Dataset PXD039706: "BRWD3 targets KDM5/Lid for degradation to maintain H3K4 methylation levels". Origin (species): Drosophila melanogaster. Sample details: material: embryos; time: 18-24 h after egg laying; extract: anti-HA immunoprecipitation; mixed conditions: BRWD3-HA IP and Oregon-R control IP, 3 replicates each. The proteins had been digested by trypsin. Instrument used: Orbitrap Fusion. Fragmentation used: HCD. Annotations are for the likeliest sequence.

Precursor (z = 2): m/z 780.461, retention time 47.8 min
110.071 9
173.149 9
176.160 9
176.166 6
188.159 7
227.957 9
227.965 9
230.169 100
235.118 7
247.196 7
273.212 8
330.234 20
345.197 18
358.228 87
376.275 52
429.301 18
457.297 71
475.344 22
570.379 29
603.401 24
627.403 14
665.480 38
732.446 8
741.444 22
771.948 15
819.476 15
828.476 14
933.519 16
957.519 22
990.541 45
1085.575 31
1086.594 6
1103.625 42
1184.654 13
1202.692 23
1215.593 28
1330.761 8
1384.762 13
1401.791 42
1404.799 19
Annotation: 376.275 y(1) +K[TMT6plex] | 475.344 y(2) +V | 603.401 y(3) +Q | 732.446 y(4) +E | 819.476 y(5) +S | 933.519 y(6) +N | 990.541 y(7) +G | 1103.625 y(8) +L | 1202.692 y(9) +V | 358.228 b(1) +[TMT6plex]-Q | 457.297 b(2) +V | 570.379 b(3) +L | 627.403 b(4) +G | 741.444 b(5) +N | 828.476 b(6) +S | 957.519 b(7) +E | 1085.575 b(8) +Q | 1184.654 b(9) +V | 1086.594 y(8)-NH3 | 330.234 a(1) | 429.301 a(2) | 771.948 parent-NH3++ | 230.169 whole tag
Proposed sequence: [TMT6plex]-QVLGNSEQVK[TMT6plex]
Confidence: 0.99
PTMs: a TMT 6/10/11-plex tag on the N-terminus and a TMT 6/10/11-plex tag on K10; Protein match: Muscle-specific protein 300 kDa (Msp300, M9MRD1); Taxon: Drosophila melanogaster; Precursor neutral mass: 1558.907 Da; Order taken from the database: none